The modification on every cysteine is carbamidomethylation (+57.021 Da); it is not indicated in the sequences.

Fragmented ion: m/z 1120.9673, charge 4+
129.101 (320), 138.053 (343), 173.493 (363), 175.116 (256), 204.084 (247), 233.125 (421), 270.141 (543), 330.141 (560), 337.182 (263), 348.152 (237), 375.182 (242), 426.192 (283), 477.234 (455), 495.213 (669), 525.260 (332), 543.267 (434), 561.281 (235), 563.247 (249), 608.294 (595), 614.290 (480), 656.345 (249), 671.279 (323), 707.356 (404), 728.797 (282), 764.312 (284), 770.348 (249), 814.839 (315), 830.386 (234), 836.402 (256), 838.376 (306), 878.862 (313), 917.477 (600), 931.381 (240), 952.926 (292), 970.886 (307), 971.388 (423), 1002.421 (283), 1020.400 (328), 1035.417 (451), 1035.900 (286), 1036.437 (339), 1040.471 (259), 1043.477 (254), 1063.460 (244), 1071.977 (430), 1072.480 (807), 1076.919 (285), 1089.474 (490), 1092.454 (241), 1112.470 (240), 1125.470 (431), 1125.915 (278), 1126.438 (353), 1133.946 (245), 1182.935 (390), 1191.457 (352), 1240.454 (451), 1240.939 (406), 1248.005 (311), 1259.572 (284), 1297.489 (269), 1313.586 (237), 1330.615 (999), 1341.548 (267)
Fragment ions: no assignments
Shortlist: none found

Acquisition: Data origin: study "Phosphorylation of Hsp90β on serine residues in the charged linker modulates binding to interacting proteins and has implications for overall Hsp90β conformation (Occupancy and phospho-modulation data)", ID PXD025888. The biological material was derived from Homo sapiens. The peptides were measured on Orbitrap Fusion.